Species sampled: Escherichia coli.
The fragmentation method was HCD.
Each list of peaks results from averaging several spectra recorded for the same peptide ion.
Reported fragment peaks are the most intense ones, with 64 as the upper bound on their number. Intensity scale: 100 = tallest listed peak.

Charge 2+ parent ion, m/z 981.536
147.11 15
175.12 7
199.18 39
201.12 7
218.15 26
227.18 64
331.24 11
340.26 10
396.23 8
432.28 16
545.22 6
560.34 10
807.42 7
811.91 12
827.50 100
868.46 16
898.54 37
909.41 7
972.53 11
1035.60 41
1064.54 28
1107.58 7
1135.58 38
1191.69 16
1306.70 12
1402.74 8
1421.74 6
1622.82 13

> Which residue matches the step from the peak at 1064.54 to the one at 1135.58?
The gap amounts to 71.04; the matching residue is alanine (A) at residue mass 71.04.

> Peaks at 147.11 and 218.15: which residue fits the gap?
The step is 71.04; alanine (A) has residue mass 71.04 and matches it.

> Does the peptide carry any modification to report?
None.

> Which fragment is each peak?
y(1)+ +K (147.11), y(2)+ +A (218.15), y(3)+ +L (331.24), y(4)+ +T (432.28), y(5)+ +Q (560.34), y(8)+ +PGI (827.50), y(9)+ +A (898.54), y(10)+ +H (1035.60), y(12)+ +GV (1191.69), y(14)+ +DD (1421.74), y(16)+ +SN (1622.82), y(16)++ (811.91), y(17)++ +L (868.46), b(2)+ +IL (227.18), b(3)+ +L (340.26), b(10)+ (1064.54), b(11)+ +A (1135.58), b(14)+ +PGI (1402.74), y(2)-NH3+ (201.12), b(16)-H2O++ (807.42), a(2)+ (199.18), a(11)+ (1107.58), prec-H2O++ (972.53), int. PGIQ (396.23)

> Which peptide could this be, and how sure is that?
ILLSNDDGVHAPGIQTLAK
Probability: 99%

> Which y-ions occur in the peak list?
y1, y2, y3, y4, y5, y8, y9, y10, y12, y14, y16 and y17.

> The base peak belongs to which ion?
m/z 827.50: y(8)+, the last 8 residues (PGIQTLAK), charge 1+.

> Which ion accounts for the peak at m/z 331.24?
Peak m/z 331.24 -> y(3)+: the last 3 residues (LAK), charge 1+.